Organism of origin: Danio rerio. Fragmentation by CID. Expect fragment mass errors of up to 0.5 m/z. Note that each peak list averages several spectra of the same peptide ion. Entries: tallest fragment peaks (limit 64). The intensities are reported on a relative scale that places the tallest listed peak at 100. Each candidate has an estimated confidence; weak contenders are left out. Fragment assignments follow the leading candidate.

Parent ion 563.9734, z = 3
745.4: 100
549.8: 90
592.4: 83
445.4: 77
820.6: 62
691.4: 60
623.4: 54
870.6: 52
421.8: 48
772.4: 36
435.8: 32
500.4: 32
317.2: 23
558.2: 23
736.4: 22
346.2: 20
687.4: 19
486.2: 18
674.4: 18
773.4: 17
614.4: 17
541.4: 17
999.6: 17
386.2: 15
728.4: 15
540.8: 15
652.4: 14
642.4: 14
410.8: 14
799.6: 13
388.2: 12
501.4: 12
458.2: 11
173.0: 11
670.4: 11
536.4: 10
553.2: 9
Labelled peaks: 317.2 = y3 | 388.2 = y4 | 445.4 = y5 | 592.4 = y6 | 691.4 = y7 | 346.2 = y7^2 | 820.6 = y8 | 410.8 = y8^2 | 745.4 = y14^2 | 458.2 = b4 | 674.4 = b6 | 386.2 = b7^2 | 870.6 = b8 | 435.8 = b8^2 | 999.6 = b9 | 500.4 = b9^2 | 549.8 = b10^2 | 623.4 = b11^2 | 687.4 = b13^2 | 772.4 = b15^2 | 540.8 = b10-H2O^2 | 614.4 = b11-H2O^2 | 558.2 = precursor-H2O^3
Top candidate: TVEKTDPVEVFGAGLK
ID confidence: 99%
PTMs: none
Chemical formula: C76H124N18O25
Matched intensity: 79%
Backbone bonds with an ion: 11 of 15
Residues whose order the peaks leave open: T1-V2, E3-K4, T5-D6, G14-L15